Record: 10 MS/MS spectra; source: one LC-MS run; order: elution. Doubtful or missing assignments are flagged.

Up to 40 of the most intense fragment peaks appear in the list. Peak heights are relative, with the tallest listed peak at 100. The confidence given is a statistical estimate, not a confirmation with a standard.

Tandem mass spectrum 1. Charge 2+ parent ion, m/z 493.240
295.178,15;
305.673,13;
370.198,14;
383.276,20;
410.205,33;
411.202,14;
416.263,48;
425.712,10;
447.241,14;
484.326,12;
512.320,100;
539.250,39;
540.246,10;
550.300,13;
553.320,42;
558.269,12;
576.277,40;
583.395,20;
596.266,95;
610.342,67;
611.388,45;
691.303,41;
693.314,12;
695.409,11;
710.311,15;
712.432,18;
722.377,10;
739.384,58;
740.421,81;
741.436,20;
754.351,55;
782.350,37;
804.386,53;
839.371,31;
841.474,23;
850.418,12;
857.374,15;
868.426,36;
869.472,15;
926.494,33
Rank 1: unknown
Neutral mass: 984.465 Da

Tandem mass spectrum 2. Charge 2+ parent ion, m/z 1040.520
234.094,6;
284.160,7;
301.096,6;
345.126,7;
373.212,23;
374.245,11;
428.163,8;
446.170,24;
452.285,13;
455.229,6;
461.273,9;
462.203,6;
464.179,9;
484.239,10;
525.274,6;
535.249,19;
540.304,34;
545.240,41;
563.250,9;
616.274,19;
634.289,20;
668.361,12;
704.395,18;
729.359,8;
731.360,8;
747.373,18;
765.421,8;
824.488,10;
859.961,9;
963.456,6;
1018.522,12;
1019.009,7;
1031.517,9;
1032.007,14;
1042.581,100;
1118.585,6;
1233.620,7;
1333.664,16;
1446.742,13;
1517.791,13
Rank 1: TC[+71.0371]STVALTDVNAEDKSGLGK
Confidence in the match: low
Neutral mass: 2079.025 Da
Annotated peaks:
345.126: b3-18
374.245: y4
446.170: b4-18
461.273: y5
462.203: int C[+71.0371]STV
464.179: b4
545.240: b5-18
563.250: b5
616.274: b6-18
634.289: b6
704.395: y7
729.359: b7-18
747.373: b7
963.456: b9
1018.522: y10
1031.517: p-18(2+)
1032.007: p-17(2+)
1333.664: y13
1446.742: y14
1517.791: y15

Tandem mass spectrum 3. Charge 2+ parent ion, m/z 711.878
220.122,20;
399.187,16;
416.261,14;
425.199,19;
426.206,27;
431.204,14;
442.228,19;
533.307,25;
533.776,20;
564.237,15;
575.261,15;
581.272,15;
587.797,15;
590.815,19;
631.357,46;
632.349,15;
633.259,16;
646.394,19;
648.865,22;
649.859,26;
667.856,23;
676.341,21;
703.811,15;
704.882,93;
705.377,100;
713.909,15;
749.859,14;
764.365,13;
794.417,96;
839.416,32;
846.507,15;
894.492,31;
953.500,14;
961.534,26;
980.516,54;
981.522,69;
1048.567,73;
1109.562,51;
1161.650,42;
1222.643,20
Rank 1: AQLESVYTNQLR isolated at M+1
Confidence in the match: very high
Modifications: none
Formula: C61H100N18O21
Neutral mass: 1421.741 Da (M+1 peak)
Annotated peaks:
416.261: y3
425.199: b4-17
442.228: b4
631.357: y5
794.417: y6
980.516: y8
981.522: y8 iso1
1109.562: y9
1222.643: y10

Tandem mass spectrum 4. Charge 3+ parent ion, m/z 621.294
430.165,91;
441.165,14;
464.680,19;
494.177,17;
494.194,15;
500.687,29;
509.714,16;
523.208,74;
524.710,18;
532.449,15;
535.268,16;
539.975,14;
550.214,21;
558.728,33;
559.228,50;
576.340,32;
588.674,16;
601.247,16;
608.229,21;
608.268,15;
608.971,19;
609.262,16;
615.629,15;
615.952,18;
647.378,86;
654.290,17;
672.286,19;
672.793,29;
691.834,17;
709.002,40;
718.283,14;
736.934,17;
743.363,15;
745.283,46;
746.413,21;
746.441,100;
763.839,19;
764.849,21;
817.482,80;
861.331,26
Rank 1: C[+57.0215]VN[-17.0265]HNHNWAVAGLSATK
Confidence in the match: low
Lower-ranked matches: C[+57.0215]VNHN[-17.0265]HNWAVAGLSATK [very low]
Positional isomers that this scan does not fully resolve.
Neutral mass: 1860.860 Da
Annotated peaks (best match):
430.165: b7(2+)
494.177: b4
523.208: b8(2+)
550.214: b9-17(2+)
558.728: b9(2+)
576.340: y6
608.229: b5
608.268: b10(2+)
615.629: p-17(3+)
647.378: y7
672.286: b12(2+)
672.793: b12(2+) iso1
745.283: b6
746.441: y8
763.839: b14-17(2+)
817.482: y9

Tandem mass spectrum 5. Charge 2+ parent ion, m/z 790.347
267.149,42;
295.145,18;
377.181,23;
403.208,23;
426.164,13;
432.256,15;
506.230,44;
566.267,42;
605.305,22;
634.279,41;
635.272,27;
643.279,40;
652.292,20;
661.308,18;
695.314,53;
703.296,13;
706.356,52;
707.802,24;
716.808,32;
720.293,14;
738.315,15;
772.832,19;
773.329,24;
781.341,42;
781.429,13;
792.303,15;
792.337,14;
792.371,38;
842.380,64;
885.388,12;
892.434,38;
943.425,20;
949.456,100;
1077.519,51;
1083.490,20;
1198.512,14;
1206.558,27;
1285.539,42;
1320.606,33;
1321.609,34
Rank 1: FFSDGT[-18.0106]TFEYNGGR
Confidence in the match: high
Modifications: dehydration on T6
Formula: C72H94N18O23
Neutral mass: 1578.679 Da
Annotated peaks:
267.149: a2
295.145: b2
403.208: y4
566.267: y5
634.279: y12-18(2+)
643.279: y12(2+)
695.314: y6
707.802: y13-18(2+)
716.808: y13(2+)
720.293: b7-18
738.315: b7
781.341: p-18(2+)
842.380: y7
885.388: b8
943.425: y8
1083.490: y10
1198.512: y11
1285.539: y12

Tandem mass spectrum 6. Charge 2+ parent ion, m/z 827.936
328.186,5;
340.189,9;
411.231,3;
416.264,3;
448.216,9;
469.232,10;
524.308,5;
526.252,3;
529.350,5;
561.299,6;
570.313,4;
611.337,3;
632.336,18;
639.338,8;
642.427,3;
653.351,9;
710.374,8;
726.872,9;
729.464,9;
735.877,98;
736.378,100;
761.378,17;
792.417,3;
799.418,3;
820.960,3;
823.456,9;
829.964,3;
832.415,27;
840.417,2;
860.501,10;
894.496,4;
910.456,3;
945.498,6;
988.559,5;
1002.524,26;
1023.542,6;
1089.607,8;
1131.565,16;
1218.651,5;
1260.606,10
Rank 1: no reliable match
Neutral mass: 1653.857 Da

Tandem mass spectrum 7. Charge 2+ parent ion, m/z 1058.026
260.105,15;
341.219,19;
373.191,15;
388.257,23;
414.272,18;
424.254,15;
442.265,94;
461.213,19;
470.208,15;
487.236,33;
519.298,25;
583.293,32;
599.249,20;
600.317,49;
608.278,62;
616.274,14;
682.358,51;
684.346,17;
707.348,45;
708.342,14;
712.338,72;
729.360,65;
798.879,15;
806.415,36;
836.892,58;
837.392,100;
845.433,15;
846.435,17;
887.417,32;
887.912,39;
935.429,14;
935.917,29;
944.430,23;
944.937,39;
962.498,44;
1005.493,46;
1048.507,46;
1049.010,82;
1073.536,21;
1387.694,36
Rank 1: LINTPSNDWDLYYMAIGK isolated at M+1
Confidence in the match: high
Modifications: none
Formula: C97H144N22O29S
Neutral mass: 2114.037 Da (M+1 peak)
Annotated peaks:
341.219: b3
373.191: int MAIG
388.257: y4
414.272: a4
424.254: b4-18
442.265: b4
519.298: y5
682.358: y6
836.892: y14(2+)
837.392: y14(2+) iso1
845.433: y7
846.435: y7 iso1
887.417: y15(2+)
887.912: y15(2+) iso1
935.429: y16-18(2+)
935.917: y16-17(2+)
944.430: y16(2+)
944.937: y16(2+) iso1
1048.507: p-18(2+)
1049.010: p-17(2+)
1073.536: y9

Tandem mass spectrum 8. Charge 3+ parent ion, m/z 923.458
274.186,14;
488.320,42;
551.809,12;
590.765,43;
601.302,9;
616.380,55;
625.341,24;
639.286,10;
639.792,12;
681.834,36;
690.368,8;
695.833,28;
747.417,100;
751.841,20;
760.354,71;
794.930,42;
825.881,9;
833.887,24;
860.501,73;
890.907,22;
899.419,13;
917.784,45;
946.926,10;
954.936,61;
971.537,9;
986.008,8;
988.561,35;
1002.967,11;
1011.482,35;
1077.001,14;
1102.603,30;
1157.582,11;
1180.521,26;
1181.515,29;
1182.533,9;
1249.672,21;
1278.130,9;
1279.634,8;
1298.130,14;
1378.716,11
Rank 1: unknown
Neutral mass: 2767.352 Da

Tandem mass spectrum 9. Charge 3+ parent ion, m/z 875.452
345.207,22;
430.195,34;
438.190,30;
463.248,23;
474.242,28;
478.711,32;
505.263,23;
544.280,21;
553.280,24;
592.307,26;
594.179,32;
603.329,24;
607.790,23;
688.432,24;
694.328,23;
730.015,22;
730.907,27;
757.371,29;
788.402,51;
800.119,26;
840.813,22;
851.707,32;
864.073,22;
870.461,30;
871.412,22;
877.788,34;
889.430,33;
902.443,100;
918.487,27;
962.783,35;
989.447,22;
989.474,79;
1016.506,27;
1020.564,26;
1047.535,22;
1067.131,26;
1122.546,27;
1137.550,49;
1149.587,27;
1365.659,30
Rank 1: DIVDSGGLLYLLDIFSNGQNSNLR isolated at M+1
Confidence in the match: high
Modifications: none
Formula: C115H183N31O39
Neutral mass: 2623.334 Da (M+1 peak)
Annotated peaks:
505.263: int YLLD
603.329: y5
757.371: b8
788.402: y7
870.461: b9
902.443: y8
989.474: y9
1047.535: y19(2+)

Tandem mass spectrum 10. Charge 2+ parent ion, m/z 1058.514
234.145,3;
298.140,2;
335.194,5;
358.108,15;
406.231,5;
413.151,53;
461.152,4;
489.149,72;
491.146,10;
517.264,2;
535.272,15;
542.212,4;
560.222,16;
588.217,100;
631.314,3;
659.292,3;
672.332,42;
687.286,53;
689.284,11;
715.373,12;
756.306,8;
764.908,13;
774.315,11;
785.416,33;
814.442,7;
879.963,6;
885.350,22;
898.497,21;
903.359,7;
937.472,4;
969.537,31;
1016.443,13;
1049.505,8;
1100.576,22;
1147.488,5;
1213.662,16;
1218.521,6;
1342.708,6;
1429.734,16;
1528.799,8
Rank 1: C[+39.9949]VDMVVSELMAIIHEATSK
Confidence in the match: moderate
Neutral mass: 2115.013 Da
Annotated peaks:
234.145: y2
335.194: y3
358.108: b3
406.231: y4
461.152: a4
489.149: b4
517.264: y5-18
535.272: y5
560.222: a5
588.217: b5
659.292: a6
672.332: y6
687.286: b6
715.373: y13(2+)
756.306: b7-18
764.908: y14(2+)
774.315: b7
785.416: y7
814.442: y15(2+)
879.963: y16(2+)
885.350: b8-18
898.497: y8
903.359: b8
937.472: y17(2+)
969.537: y9
1016.443: b9
1049.505: p-18(2+)
1100.576: y10
1147.488: b10
1213.662: y11
1218.521: b11
1342.708: y12
1429.734: y13
1528.799: y14

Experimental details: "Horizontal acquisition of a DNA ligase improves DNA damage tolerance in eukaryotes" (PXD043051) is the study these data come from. The sample originates from Adineta vaga. Conditions of this sample: material: whole animal soluble protein extract. Peptides were generated by digestion with trypsin. Data acquired on timsTOF Pro.